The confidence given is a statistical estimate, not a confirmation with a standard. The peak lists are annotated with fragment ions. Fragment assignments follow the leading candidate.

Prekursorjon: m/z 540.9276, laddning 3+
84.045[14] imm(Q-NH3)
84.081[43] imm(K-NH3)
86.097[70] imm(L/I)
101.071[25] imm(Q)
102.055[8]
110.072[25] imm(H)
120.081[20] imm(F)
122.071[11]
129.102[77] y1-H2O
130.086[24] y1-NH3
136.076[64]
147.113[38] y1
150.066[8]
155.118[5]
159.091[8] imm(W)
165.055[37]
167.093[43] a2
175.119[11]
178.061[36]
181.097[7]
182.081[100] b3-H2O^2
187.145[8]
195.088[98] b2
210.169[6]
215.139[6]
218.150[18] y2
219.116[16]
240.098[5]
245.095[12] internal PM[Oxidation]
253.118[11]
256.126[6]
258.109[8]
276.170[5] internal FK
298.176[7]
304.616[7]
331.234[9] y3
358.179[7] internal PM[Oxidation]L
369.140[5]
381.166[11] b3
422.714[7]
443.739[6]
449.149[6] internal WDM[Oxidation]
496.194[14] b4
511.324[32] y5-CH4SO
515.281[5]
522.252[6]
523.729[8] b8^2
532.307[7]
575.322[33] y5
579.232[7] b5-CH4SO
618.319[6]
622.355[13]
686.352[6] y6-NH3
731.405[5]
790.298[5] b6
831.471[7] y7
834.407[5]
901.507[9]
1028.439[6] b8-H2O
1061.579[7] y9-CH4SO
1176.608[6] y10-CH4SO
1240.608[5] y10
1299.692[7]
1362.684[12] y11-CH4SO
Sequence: GHWDM[Oxidation]FKQPM[Oxidation]LAK [confident]
Modified residues: oxidation on M5 and oxidation on M10
Calculated monoisotopic mass: 1619.7589 Da
Mass error: +1.3 ppm
Explained intensity: 70%
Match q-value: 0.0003
Protein: Peptide/opine/nickel ABC uptake transporter, substrate-binding protein (NCAV_0776, A0A2K5AQR5)
Position in protein: 686-698
Neutral mass: 1619.761 Da
Stretches of unproven order: G1-H2, M5-F6, K7-Q8, P9-M10

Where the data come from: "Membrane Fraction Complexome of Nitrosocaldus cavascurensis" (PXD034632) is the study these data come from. The sample material stems from Candidatus Nitrosocaldus cavascurensis. Recorded for this sample: material: cell membrane fraction; medium: freshwater medium with 1 mM ammonium chloride and 1 mM pyruvate; setting: bioreactor batch culture at 68 °C, pH 7.0; extract: n-dodecyl-beta-D-maltoside solubilized membrane proteins, blue-native PAGE gel bands. The proteins were cleaved with trypsin. What were the spectra measured on? Q Exactive HF. Fragment peaks have been charge-reduced to 1+ wherever their charge could be determined.